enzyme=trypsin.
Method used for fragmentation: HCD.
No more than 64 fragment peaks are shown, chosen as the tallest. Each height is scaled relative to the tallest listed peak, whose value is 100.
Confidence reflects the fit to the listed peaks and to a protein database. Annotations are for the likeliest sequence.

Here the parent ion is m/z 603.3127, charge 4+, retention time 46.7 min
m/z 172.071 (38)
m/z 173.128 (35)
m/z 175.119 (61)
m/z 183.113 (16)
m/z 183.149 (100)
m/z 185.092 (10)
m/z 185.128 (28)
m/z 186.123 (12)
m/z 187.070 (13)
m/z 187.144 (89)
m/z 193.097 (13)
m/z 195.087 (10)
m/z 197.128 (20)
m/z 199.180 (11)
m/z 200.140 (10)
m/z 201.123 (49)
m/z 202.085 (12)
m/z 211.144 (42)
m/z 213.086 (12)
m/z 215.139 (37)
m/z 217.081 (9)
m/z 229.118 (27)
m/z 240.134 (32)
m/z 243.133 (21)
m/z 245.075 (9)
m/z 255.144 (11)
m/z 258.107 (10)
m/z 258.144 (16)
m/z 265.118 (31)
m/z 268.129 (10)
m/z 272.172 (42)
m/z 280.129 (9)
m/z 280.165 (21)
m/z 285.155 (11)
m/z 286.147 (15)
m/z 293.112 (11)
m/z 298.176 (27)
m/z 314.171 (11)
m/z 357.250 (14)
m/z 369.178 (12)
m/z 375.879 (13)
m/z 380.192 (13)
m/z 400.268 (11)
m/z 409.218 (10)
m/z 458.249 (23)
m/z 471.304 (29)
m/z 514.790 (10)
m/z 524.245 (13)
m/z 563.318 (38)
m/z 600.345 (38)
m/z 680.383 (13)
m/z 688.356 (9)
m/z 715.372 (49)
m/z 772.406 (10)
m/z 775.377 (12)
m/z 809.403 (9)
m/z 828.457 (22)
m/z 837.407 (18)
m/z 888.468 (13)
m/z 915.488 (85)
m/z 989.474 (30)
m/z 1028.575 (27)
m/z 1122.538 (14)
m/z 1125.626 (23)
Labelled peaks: y1 +R = 175.119; y2 +P = 272.172; y3 +K = 400.268; y4 +A = 471.304; y5 +E = 600.345; y6 +D = 715.372; y7 +I = 828.457; y8 +S = 915.488; y8²⁺ = 458.249; y9 +L = 1028.575; y9²⁺ = 514.790; y10 +P = 1125.626; y10²⁺ = 563.318; y10³⁺ = 375.879; b2 +AI = 185.128; b3 +E = 314.171; b8 = 837.407; b11 +LDG = 1122.538; y2-NH3 = 255.144; int PLS-H2O = 280.165; int PLS = 298.176; int ELH = 380.192
Potential peptides:
  AIELHGSELDGYPLSIDEAKPR [very strong, 99%]
Mods: none; Theoretical neutral mass: 2409.2176 Da; Precursor mass error: +1.7 ppm; Bond coverage: 14 of 21; Stretches of unproven order: A1-I2, L4-E8, L9-G11